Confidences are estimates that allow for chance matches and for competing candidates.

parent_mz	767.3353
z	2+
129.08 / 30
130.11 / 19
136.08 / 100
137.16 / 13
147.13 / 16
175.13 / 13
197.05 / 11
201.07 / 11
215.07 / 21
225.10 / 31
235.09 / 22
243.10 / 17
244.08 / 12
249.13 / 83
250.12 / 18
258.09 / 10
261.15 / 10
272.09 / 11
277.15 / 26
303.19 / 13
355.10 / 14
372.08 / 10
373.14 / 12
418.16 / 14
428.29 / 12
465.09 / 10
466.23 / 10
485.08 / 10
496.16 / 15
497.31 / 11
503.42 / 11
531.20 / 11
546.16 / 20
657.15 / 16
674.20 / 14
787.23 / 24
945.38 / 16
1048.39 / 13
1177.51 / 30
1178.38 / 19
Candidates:
1. YLECS(ph)ALQQDGVK [probable]
2. Y(ph)LECSALQQDGVK [outside chance]
Precursor mass error: -1.4 ppm
Explained intensity: 31%
Cleavages seen: 7 of 12
Source protein: Rho-related GTP-binding protein RhoG (Rhog, P84096)
Protein positions: 154-166
Organism: Mus musculus
Observed mass: 1532.656 Da
Stretches of unproven order: Y1-L2, E3-A6, G11-V12
Ion assignments for the first candidate: 147.13 y1+ | 303.19 y3+ | 418.16 y4+ | 546.16 y5+ | 674.20 y6+ | 787.23 y7+ | 277.15 b2+ | 129.08 y1-H2O+ | 249.13 a2+

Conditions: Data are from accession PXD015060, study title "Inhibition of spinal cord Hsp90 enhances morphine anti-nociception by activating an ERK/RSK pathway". Organism(s): Mus musculus. Conditions of this sample: material: spinal cord lysate; extract: SDS-PAGE gel slice, in-gel trypsin digest. The experiment used Orbitrap Fusion Lumos as its mass spectrometer. Fragments were measured at unit resolution, so match them within 0.5 m/z.